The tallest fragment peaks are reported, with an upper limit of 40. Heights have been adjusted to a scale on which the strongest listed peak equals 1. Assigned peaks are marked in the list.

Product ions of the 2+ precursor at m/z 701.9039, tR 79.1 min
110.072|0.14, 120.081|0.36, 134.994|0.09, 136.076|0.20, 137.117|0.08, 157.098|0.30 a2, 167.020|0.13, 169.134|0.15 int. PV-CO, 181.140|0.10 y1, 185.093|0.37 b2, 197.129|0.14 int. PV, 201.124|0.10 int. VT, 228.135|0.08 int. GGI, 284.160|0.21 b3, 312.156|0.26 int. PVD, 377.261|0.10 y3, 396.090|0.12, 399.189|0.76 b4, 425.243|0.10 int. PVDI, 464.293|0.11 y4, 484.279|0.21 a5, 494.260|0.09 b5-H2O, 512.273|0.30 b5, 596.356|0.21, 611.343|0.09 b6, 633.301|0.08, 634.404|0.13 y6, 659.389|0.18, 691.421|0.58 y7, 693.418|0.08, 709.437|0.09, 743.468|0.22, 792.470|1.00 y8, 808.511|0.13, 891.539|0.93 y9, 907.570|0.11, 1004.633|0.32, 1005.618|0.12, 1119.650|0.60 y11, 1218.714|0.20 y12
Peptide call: SPVDIVTGGISPVR(+6)
How sure: very high
Mods: a heavy SILAC label on R14
Formula: C55[13C]6H105N17O20
Calculated monoisotopic mass: 1401.7923 Da
Mass error: +0.7 ppm
Intensity explained: 72%
Backbone bonds with an ion: 10 of 13
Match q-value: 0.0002
Source protein: Lipopolysaccharide-responsive and beige-like anchor protein (LRBA, P50851)
Protein positions: 1488-1501
Organism: Homo sapiens
Order not fixed by the main ion series: S1-P2, G9-I10, P12-V13

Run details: Taxonomy: Homo sapiens. Conditions of this sample: strain: SNU-16; material: cells; health: stomach cancer; fraction: fraction 6. The peptides result from digestion with trypsin. Acquisition details: instrument Q Exactive, fragmentation HCD.